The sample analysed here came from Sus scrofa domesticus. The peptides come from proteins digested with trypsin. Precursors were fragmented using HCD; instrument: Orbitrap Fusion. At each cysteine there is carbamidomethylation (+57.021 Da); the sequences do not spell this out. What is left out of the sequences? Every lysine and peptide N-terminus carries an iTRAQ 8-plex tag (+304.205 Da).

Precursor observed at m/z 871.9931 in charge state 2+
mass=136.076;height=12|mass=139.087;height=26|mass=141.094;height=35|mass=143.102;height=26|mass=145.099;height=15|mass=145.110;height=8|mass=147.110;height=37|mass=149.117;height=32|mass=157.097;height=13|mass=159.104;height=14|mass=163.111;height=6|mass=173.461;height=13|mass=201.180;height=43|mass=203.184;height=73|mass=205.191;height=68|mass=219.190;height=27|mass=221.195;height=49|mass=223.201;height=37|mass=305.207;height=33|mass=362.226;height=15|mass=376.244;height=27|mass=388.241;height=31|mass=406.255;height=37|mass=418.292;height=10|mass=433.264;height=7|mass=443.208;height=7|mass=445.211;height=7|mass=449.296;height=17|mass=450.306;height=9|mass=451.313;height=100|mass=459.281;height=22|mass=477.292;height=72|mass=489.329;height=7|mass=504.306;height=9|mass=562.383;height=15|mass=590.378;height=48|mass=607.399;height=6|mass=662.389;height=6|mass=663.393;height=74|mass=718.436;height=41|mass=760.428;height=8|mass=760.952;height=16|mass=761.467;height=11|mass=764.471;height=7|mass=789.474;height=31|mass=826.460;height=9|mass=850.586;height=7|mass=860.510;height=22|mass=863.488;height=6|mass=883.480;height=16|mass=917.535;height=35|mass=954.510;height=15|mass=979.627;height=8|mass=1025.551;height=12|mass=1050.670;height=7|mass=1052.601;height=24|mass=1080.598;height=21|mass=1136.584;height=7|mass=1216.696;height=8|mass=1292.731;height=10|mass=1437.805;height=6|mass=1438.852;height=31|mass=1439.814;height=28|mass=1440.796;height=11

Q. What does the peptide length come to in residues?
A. Residue count: 11.

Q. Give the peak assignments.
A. y1 451.313 | y3 663.393 | y4 826.460 | y5 883.480 | y6 954.510 | y7 1025.551 | b1 406.255 | b2 477.292 | b3 590.378 | b4 718.436 | b5 789.474 | b6 860.510 | b7 917.535 | b8 1080.598 | y8-NH3 1136.584 | b2-H2O 459.281 | a2 449.296 | a3 562.383 | a8 1052.601 | prec-NH3++ 863.488 | Imm-Y 136.076

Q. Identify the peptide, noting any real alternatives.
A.
1. TAIQAAGYPDK (0.99)

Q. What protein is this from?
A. Beta-enolase (ENO3, Q1KYT0), residues 229 to 239 (other genes whose proteins hold it: 5).

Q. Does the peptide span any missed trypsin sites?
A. No site was missed.

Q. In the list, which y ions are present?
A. y1, y3, y4, y5, y6 and y7.

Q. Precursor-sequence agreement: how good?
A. Compared with the calculated m/z (871.9985), the error amounts to -6.2 ppm.